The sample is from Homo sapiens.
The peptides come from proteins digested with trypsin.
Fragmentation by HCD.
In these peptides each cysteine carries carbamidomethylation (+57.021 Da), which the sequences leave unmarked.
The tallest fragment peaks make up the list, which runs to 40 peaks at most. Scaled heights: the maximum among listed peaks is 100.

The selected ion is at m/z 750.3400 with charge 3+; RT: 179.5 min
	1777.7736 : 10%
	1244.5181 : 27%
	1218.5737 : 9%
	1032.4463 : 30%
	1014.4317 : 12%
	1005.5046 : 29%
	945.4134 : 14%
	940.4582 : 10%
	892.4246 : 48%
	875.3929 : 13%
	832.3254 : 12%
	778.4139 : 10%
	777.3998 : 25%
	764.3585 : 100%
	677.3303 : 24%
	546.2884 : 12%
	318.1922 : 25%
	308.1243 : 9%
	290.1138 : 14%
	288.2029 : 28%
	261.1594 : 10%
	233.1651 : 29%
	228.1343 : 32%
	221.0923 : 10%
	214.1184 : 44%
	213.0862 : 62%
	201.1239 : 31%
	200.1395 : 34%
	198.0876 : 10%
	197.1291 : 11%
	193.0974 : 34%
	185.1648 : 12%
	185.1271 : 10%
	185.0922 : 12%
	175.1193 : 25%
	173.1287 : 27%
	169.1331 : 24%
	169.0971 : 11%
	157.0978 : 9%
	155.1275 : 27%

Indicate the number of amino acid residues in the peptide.
The peptide has 19 residues.

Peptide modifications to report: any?
Yes. To report: deamidation on Q17.

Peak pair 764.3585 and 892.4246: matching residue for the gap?
It works out to 128.0661, which fits glutamine (Q) (residue mass 128.0586).

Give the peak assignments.
175.1193 -> y1 +R | 288.2029 -> y2 +I | 546.2884 -> y4 +EQ[Deamidated] | 677.3303 -> y5 +M | 764.3585 -> y6 +S | 892.4246 -> y7 +Q | 1005.5046 -> y8 +L | 261.1594 -> b2 +IF | 832.3254 -> b7 | 945.4134 -> b8 +L | 1032.4463 -> b9 +S | 1244.5181 -> b11 +PD | 875.3929 -> y7-NH3 | 1014.4317 -> b9-H2O | 233.1651 -> a2 | 157.0978 -> int. SP-CO | 173.1287 -> int. LS-CO | 185.0922 -> int. SP | 201.1239 -> int. LS | 213.0862 -> int. PD | 228.1343 -> int. GGL

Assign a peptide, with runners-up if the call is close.
IFCCHGGLSPDLQSMEQ[Deamidated]IR [99%]

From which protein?
Serine/threonine-protein phosphatase PP1-alpha catalytic subunit (PPP1CA, P62136), residues 169 to 187; the same sequence is also encoded elsewhere (other genes: 2).

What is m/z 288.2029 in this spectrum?
m/z 288.2029 is due to y2, that is, the last 2 residues (IR), charge 1+.